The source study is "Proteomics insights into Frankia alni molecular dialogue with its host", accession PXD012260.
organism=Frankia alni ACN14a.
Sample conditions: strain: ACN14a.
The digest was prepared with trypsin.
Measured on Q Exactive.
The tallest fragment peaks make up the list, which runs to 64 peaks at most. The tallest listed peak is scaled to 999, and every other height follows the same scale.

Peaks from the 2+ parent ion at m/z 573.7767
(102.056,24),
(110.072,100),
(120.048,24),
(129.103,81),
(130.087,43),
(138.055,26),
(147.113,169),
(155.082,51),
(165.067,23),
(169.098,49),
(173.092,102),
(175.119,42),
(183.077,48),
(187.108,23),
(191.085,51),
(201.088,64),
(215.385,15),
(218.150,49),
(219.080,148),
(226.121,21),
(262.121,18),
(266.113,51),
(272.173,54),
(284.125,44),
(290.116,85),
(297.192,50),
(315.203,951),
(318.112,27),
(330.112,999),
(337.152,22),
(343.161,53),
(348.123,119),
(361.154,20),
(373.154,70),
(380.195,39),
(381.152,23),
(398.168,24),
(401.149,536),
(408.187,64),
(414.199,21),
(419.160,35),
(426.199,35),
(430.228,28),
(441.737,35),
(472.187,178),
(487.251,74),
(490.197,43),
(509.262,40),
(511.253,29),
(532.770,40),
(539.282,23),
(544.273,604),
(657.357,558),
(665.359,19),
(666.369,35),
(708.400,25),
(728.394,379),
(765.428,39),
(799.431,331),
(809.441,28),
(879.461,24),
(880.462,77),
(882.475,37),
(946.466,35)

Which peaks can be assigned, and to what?
y1 +K 147.113
y2 +A 218.150
y3 +P 315.203
y4 +D 430.228
y5 +G 487.251
y6 +G 544.273
y7 +L 657.357
y8 +A 728.394
y9 +A 799.431
y10 +M(ox) 946.466
b2 +EA 201.088
b3 +M(ox) 348.123
b4 +A 419.160
b5 +A 490.197
y1-H2O 129.103
y1-NH3 130.087
y3-H2O 297.192
b2-H2O 183.077
b3-CH4SO 284.125
b3-H2O 330.112
b4-H2O 401.149
b5-CH4SO 426.199
b5-H2O 472.187
b6-CH4SO 539.282
a1 102.056
a2 173.092
internal PA 169.098
internal AM(ox)-CO 191.085
internal AM(ox) 219.080
internal AM(ox)A 290.116
internal LGGD 343.161
internal AM(ox)AA 361.154

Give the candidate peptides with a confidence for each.
- EAM(ox)AALGGDPAK - 99%

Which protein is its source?
Aconitate hydratase A (acnA, Q0RP21), residues 98 to 109.

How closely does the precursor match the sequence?
The m/z calculates to 573.7766, so the error is +0.2 ppm.